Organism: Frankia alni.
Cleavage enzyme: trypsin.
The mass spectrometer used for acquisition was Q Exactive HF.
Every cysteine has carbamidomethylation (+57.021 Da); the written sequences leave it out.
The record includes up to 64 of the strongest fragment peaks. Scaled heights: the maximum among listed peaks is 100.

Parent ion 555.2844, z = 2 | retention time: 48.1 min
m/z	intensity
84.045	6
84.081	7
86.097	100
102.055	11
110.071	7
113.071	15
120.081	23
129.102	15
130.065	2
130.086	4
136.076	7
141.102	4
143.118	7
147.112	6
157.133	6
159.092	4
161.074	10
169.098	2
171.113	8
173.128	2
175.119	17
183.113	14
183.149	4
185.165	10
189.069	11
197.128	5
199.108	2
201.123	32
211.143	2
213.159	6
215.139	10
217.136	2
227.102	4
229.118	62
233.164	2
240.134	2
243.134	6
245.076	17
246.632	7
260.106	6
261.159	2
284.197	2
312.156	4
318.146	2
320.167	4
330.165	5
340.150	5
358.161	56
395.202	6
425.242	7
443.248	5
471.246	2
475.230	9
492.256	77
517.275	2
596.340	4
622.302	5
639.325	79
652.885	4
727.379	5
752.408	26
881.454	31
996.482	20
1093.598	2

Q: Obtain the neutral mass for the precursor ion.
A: 1108.554 Da, the result of (m/z minus 1.00728) times 2.

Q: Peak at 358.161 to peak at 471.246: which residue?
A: A gap of 113.085 fits leucine or isoleucine (L/I), residue mass 113.084.

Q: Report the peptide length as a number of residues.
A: 9 residues long.

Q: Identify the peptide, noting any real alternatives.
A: LDEIFPGYR
Confidence: confident

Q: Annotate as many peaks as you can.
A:
ion	m/z
y1	175.12
y3	395.20
y4	492.26
y4++	246.63
y5	639.33
y5++	320.17
y6	752.41
y7	881.45
y8	996.48
b2	229.12
b3	358.16
b4	471.25
y4-NH3	475.23
y5-NH3	622.30
b3-H2O	340.15
a2	201.12
a3	330.17
a4	443.25
int EI-CO	215.14
int IF-CO	233.16
int EI	243.13
int DE	245.08
int IF	261.16
int PGY	318.15
imm(E-H2O)	84.05
imm(L/I)	86.10
imm(E)	102.06
imm(F)	120.08
imm(Y)	136.08

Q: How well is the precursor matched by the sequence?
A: By calculation the m/z is 555.2849, which means an error of -1.0 ppm.

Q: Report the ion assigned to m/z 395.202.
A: The peak at m/z 395.202 comes from y3, that is, the last 3 residues (GYR), charge 1+.

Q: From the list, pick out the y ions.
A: y1, y3, y4, y5, y6, y7 and y8.

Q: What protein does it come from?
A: Sugar-phosphate dehydrogenase (FRAAL4438, Q0RHE9), residues 315 to 323.